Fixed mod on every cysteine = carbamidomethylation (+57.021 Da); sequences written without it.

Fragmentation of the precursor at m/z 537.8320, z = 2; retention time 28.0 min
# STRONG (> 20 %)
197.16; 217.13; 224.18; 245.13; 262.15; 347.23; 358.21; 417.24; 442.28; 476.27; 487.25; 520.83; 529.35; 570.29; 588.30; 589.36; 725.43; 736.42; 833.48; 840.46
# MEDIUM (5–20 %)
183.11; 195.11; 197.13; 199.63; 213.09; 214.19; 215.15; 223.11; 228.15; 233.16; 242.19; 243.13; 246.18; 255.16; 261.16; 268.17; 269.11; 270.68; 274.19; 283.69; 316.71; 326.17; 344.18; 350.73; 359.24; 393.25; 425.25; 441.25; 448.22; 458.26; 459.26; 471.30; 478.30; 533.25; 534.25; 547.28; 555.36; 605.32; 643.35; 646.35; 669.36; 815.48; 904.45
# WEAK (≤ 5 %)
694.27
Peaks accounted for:
y2 +VK: 246.18
y3 +T: 347.23
y4 +E: 476.27
y5 +I: 589.36
y6 +F: 736.42
y7 +P: 833.48
y7^2: 417.24
b2 +KI: 242.19
y4-H2O: 458.26
b2-H2O: 224.18
a2: 214.19
internal IET-H2O: 326.17
internal IET: 344.18
internal IPF: 358.21
internal IPFI: 471.30
internal PFIE: 487.25
internal PFIET: 588.30
Rank 1: KIPFIETVK - almost certain, 99%
Molecular formula: C52H87N11O13; Calculated mass: 1073.6485 Da; Error: +0.9 ppm; Share of listed intensity explained: 33%; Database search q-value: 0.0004; Precursor neutral mass: 1073.649 Da; Termini: one end was not made by the enzyme; Order not fixed by the main ion series: K1-I2, V8-K9

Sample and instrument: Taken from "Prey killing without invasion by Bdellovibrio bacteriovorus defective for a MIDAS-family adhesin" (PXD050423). Experimental condition: organism: Escherichia coli prey with Bdellovibrio bacteriovorus predator; strain: B. bacteriovorus HD100 Δbd0875 on E. coli S17-1; material: empty bdelloplasts enriched by Percoll gradient; genotype: predator deletion of bd0875 (MIDAS adhesin). Peptides were produced with trypsin as the protease. Instrument and fragmentation method: Q Exactive, HCD.